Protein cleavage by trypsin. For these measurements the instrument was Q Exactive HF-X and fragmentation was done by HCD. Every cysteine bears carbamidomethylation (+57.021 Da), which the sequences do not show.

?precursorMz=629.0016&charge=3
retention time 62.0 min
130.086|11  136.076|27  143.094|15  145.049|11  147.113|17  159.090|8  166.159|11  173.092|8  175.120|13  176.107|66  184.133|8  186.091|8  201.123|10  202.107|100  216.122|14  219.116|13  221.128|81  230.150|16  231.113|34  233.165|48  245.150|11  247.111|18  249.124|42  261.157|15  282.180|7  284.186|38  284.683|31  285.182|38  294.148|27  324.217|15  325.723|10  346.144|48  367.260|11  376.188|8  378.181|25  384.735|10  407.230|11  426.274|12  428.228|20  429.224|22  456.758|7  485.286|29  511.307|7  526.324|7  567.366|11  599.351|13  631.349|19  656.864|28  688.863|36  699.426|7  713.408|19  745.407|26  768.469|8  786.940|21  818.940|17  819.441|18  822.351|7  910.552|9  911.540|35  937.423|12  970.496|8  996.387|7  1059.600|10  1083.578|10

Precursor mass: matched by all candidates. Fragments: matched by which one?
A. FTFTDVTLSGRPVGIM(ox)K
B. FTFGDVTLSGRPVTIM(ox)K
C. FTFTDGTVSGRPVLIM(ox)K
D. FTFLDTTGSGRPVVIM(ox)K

Option D: FTFLDTTGSGRPVVIM(ox)K. How many b and y ions match? 6 for A, 6 for B, 6 for C and 9 for D.

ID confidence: 99%
Fragment matches: y1 at 147.11, y2 at 294.15, y3 at 407.23, y10 at 1059.60, y12++ at 631.35, y13++ at 688.86, y14++ at 745.41, y15++ at 818.94, b2 at 249.12, y1-NH3 at 130.09, y2-CH4SO at 230.15, y12-CH4SO++ at 599.35, y13-CH4SO++ at 656.86, y14-CH4SO++ at 713.41, y15-CH4SO++ at 786.94, b2-H2O at 231.11, b3-H2O at 378.18, a2 at 221.13, internal FLD at 376.19, y15++ isotope at 819.44